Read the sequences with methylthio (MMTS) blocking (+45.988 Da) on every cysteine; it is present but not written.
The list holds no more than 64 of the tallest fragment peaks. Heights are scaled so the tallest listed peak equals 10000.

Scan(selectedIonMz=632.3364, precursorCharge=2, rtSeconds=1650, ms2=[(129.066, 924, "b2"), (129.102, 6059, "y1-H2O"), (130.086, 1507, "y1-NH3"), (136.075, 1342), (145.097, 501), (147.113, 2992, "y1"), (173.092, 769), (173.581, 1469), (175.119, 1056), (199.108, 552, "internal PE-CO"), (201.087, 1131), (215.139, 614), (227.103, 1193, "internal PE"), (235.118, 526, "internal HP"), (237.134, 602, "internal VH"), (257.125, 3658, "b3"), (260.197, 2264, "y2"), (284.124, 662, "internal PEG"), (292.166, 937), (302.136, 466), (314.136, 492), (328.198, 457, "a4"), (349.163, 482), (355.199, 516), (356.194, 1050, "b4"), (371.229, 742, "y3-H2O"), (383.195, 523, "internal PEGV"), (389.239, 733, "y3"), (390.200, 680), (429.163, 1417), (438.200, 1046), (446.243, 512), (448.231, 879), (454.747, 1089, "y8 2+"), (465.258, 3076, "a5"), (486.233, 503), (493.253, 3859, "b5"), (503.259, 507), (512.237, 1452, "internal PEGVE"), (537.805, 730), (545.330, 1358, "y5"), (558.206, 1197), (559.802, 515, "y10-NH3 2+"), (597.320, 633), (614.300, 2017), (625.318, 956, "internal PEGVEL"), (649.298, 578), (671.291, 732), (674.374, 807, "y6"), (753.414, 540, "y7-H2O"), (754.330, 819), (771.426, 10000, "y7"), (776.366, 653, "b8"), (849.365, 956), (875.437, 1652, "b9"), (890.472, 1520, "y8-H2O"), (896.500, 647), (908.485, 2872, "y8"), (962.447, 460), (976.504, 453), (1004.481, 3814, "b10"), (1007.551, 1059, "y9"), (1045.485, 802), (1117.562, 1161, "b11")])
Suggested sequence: GAQVHPEGVELK, very strong
Calculated mass: 1262.6619 Da; Intensity explained: 71%; Backbone bonds with an ion: 10 of 11; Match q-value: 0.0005; From protein: Guanine nucleotide-exchange factor SEC12 (Preb, Q9WUQ2); Location: 129-140; Species: Mus musculus; Observed mass: 1262.658 Da

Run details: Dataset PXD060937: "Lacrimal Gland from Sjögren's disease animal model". The biological source of the sample is Mus musculus. Lacrimal glands lysed in 8 M urea buffer, sonicated; 200 µg protein digested with trypsin/Lys-C on S-Trap; nanoLC (C18, 120 min gradient) on Orbitrap Fusion, DDA top-20 HCD, label-free quantitation. Experimental condition: material: lacrimal gland; strain: BALB/c; health: healthy control; time: 38 weeks of age; extract: urea lysate, S-Trap tryptic digest. The proteins had been digested by trypsin. The fragmentation method was HCD, and the measurements were made on Orbitrap Fusion ETD.